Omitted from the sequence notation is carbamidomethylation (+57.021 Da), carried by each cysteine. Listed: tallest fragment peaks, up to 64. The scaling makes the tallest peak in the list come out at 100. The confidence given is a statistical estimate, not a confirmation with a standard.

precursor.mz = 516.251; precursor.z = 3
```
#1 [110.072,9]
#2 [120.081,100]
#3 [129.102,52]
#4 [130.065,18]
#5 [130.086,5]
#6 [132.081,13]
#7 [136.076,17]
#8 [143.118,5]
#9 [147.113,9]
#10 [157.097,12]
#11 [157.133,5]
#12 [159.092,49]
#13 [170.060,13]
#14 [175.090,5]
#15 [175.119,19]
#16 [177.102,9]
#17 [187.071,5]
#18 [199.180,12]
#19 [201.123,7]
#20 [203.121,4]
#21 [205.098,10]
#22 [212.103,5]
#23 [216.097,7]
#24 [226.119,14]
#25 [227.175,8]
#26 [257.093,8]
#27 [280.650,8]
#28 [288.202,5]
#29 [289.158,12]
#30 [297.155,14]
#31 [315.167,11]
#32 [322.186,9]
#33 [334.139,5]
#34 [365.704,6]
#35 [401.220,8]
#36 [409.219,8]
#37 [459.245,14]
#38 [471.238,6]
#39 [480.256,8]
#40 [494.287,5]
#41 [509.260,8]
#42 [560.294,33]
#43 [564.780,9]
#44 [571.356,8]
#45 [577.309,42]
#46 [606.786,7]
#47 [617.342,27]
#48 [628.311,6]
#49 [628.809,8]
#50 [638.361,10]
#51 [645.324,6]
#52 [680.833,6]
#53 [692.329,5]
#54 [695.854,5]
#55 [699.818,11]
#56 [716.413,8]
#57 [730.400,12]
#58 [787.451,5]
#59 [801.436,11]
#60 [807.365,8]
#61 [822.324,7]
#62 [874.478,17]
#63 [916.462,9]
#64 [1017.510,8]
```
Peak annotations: {"175.12": "y1", "322.19": "y2", "459.25": "y3", "560.29": "y4", "280.65": "y4 2+", "730.40": "y6", "365.70": "y6 2+", "801.44": "y7", "401.22": "y7 2+", "916.46": "y8", "1017.51": "y9", "509.26": "y9 2+", "680.83": "y12 2+", "564.78": "y10-NH3 2+", "628.31": "y11-H2O 2+", "628.81": "y11-NH3 2+", "187.07": "int. DA", "216.10": "int. SQ", "409.22": "int. GITH", "110.07": "imm(H)", "120.08": "imm(F)", "159.09": "imm(W)"}
Rank 1: WSQQTDAGITHFR [0.99]
PTMs: none; Chemical formula: C68H99N21O21; Monoisotopic mass: 1545.7324 Da; Matched intensity: 43%; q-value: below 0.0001; Protein match: MPN domain-containing protein (NEMVEDRAFT_v1g185061, A7S335); Protein's organism: Nematostella vectensis

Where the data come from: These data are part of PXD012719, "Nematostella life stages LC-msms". Species sampled: Nematostella vectensis. The digest was prepared with trypsin. Which instrument and fragmentation? Q Exactive and HCD.